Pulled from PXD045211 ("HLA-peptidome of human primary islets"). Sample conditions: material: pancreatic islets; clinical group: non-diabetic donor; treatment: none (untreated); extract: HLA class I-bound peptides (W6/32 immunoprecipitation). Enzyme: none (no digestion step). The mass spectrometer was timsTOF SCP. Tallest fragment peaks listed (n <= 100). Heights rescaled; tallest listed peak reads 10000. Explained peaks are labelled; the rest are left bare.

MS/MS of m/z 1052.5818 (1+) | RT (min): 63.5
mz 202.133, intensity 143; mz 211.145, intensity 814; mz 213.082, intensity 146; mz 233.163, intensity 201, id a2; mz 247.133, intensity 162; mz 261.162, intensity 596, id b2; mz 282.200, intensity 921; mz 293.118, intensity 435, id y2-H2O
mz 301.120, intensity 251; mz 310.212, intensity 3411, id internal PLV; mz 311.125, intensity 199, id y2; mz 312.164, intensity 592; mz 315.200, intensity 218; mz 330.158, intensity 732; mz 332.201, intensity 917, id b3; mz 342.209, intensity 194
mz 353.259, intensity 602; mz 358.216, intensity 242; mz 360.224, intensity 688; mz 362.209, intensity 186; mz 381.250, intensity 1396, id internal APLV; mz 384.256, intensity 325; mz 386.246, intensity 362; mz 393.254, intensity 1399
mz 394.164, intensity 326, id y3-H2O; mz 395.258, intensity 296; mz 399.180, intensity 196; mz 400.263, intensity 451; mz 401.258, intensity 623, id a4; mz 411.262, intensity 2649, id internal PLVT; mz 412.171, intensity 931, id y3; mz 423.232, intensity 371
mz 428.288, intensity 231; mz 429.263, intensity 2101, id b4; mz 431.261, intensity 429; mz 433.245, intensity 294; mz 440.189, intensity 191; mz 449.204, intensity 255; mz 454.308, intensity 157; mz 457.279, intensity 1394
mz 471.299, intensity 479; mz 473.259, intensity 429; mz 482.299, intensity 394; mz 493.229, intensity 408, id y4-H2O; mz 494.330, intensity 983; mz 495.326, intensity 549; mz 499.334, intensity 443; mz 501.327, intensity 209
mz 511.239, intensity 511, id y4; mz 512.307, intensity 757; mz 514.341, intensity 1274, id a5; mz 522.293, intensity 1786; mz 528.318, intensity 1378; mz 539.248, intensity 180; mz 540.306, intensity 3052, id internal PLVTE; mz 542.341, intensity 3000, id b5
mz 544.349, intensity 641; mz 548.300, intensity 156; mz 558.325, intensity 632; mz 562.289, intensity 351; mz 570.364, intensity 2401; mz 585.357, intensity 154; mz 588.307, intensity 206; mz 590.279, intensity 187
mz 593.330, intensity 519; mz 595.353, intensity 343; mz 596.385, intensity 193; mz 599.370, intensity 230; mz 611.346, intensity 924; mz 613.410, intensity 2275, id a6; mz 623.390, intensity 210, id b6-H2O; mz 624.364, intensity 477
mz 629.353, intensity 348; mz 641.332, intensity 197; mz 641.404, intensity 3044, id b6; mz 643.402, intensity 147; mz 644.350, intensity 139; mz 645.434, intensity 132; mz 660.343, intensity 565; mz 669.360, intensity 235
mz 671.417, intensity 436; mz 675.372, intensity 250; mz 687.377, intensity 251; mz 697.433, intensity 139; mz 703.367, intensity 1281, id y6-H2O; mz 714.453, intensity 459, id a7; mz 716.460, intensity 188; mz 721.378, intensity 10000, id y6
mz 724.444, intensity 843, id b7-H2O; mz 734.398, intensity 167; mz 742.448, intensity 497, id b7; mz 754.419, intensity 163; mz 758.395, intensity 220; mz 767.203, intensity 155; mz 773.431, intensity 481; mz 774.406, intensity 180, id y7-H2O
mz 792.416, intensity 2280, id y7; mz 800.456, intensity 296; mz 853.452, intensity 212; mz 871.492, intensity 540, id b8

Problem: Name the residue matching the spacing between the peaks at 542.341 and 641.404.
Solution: The residue matching the gap of 99.063 is valine (V), residue mass 99.068.

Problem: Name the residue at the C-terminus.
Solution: Tyrosine [Y].

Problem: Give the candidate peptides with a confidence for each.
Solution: FLAPLVTEY
Probability: 0.99